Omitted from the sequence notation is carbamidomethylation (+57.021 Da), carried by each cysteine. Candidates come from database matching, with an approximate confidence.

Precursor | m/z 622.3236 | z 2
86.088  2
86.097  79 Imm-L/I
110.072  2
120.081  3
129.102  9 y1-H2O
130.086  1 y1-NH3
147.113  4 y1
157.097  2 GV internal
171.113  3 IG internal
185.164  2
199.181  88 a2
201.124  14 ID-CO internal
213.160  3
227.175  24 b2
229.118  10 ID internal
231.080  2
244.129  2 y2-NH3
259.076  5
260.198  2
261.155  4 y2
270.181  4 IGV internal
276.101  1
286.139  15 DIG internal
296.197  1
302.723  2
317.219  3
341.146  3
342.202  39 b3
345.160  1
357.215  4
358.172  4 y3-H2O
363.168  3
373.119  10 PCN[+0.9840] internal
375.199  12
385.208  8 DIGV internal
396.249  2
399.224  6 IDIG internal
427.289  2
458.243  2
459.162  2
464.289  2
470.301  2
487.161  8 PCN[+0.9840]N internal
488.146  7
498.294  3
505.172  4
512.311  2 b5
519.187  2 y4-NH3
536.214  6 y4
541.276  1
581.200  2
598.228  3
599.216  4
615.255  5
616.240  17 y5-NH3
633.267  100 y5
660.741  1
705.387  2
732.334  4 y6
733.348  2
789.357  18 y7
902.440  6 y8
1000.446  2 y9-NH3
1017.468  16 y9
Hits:
- LIDIGVPCN[+0.9840]NK (prob. 80%)
- LIDIGVPCNN[+0.9840]K (prob. 15%)
The site of the modification is ambiguous.
From protein: Small ribosomal subunit protein uS2 (rps-0, P46769)
Taxon: Caenorhabditis elegans

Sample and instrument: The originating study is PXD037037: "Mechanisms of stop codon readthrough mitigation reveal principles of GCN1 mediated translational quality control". The study's record names Caenorhabditis elegans and Homo sapiens. The digesting enzyme was trypsin. Data were collected with HCD fragmentation on Q Exactive HF.